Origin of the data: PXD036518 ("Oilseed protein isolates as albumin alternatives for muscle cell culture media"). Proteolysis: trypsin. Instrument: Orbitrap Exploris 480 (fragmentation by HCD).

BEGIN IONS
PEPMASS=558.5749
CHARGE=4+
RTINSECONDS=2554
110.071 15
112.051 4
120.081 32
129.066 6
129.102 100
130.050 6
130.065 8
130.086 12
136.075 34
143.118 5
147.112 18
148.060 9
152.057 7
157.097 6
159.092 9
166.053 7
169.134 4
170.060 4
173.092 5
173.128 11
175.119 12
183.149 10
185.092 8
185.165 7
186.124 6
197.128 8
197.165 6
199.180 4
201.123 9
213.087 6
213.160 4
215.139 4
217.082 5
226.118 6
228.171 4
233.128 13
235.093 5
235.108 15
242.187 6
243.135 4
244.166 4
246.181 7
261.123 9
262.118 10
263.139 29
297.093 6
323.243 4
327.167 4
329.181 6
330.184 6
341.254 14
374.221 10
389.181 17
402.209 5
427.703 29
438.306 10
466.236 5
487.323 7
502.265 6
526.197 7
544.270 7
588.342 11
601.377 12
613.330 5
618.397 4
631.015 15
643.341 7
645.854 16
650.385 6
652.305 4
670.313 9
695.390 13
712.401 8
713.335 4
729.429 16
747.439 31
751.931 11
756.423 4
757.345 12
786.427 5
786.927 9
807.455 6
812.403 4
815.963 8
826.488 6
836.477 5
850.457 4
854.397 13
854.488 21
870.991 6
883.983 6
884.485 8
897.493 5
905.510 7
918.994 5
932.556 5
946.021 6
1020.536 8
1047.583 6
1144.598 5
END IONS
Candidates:
* KLVPYQIVDKDGKPYIQVK: near certain
PTMs: none
Molecular formula: C105H171N25O28
Mass error: -0.9 ppm
Matched intensity: 42%
Cleavages seen: 15 of 18
Neutral mass: 2230.270 Da
Identified fragments: 129.102 = y1-H2O+, 130.086 = y1-NH3+, 136.075 = imm Y, 147.112 = y1+, 228.171 = y2-H2O+, 242.187 = b2+, 244.166 = y4++, 246.181 = y2+, 323.243 = b3-H2O+, 341.254 = b3+, 374.221 = y6++, 389.181 = PYQ internal, 438.306 = b4+, 487.323 = y4+, 502.265 = PYQI internal, 588.342 = y10++, 631.015 = y16+++, 645.854 = y11++, 650.385 = y5+, 695.390 = y12++, 712.401 = b6-NH3+, 729.429 = b6+, 747.439 = y6+, 751.931 = y13++, 807.455 = y14-NH3++, 815.963 = y14++, 897.493 = y15++, 932.556 = y8+, 946.021 = y16++, 1047.583 = y9+